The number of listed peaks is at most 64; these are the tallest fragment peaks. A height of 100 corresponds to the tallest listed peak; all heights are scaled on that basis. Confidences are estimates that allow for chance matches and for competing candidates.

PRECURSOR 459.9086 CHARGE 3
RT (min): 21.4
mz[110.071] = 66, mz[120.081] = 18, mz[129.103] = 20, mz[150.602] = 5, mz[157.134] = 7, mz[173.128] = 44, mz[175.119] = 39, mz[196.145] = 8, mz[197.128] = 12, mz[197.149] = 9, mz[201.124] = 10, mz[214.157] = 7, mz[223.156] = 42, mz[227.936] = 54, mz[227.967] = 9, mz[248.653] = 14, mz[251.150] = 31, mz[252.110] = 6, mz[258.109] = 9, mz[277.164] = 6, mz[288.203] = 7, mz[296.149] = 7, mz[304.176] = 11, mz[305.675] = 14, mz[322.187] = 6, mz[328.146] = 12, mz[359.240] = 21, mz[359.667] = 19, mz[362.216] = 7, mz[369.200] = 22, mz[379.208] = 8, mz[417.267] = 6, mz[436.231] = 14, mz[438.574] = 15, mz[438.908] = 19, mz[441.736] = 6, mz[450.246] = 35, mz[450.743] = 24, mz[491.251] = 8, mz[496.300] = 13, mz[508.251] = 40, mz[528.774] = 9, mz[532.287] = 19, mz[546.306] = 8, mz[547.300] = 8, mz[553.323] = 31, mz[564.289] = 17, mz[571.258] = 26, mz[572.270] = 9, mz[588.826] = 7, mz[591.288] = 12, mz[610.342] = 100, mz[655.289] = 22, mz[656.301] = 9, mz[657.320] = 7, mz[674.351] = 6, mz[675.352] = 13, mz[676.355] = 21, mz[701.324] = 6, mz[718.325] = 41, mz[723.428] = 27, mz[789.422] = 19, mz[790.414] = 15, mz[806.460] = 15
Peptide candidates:
1. HLAGEM[+15.9949]LGGHAIR - near certain
Modifications: oxidation on M6
Elemental formula: C58H96N20O17S
Calculated monoisotopic mass: 1376.6983 Da
Share of listed intensity explained: 54%
Bonds covered: 11 of 12
Observed mass: 1376.704 Da
Residues whose order the peaks leave open: H1-L2
Fragment ions: 110.071 (H immonium), 175.119 (y1), 223.156 (a2), 248.653 (y4++), 251.150 (b2), 252.110 (GGH internal), 258.109 (AGE internal), 277.164 (y5++), 288.203 (y2), 304.176 (b3-H2O), 305.675 (y6++), 322.187 (b3), 328.146 (b6++), 359.240 (y3), 362.216 (y7++), 379.208 (b4), 438.574 (precursor-CH4SO+++), 438.908 (precursor-CH4SO+++ isotope), 491.251 (y9-H2O++), 496.300 (y4), 508.251 (b5), 532.287 (y11-CH4SO++), 553.323 (y5), 564.289 (y11++), 591.288 (b6-CH4SO), 610.342 (y6), 655.289 (b6), 723.428 (y7), 806.460 (y8-CH4SO)

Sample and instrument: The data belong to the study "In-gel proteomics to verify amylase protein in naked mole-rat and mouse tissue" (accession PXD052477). Organisms in this study: Mus musculus and Heterocephalus glaber. Recorded for this sample: extract: in-gel tryptic digest. Cleavage enzyme: trypsin. The instrument was Orbitrap Exploris 480, and the fragmentation method was HCD.